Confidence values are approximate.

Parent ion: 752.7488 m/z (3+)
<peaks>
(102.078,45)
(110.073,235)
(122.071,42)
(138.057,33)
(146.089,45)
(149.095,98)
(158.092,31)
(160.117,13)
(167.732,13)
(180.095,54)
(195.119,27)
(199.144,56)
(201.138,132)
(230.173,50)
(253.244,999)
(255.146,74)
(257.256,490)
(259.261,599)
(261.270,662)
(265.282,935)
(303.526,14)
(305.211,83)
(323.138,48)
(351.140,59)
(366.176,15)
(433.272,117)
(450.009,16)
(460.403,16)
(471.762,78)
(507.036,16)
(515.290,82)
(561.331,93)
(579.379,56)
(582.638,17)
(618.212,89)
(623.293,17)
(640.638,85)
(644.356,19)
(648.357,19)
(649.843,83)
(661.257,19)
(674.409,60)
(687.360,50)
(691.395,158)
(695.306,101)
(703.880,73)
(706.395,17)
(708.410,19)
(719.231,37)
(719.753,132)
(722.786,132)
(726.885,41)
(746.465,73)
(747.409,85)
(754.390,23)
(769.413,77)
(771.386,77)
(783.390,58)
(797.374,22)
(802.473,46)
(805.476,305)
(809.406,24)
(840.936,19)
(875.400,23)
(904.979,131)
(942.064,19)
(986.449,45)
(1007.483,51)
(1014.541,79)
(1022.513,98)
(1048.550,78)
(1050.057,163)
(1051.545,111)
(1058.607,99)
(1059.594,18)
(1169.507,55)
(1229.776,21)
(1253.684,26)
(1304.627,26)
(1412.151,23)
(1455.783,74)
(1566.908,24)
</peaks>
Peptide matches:
- (tmtpro)-QQLQQQQQHPEQK(tmtpro) (99%)
Mods: a TMTpro tag on the N-terminus and a TMTpro tag on K13
Formula: C84[13C]14H160N26[15N]4O30
Calculated monoisotopic mass: 2255.2268 Da
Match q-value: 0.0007
Precursor neutral mass: 2255.225 Da
Fragment assignments:
579.38,y2
708.41,y3
805.48,y4
471.76,y5^2
433.27,b1
561.33,b2
674.41,b3
802.47,b4
1058.61,b6
691.40,y3-17
783.39,y10-17^2
110.07,imm H

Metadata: The analysed material came from Cricetulus griseus. Conditions of this sample: run type: fraction series; strain: CHO-K1 GS; material: cells; extract: tryptic peptides, high pH reversed-phase fraction; fraction: fraction 2. Digestion protease: trypsin. The mass spectrometer used for acquisition was timsTOF Pro.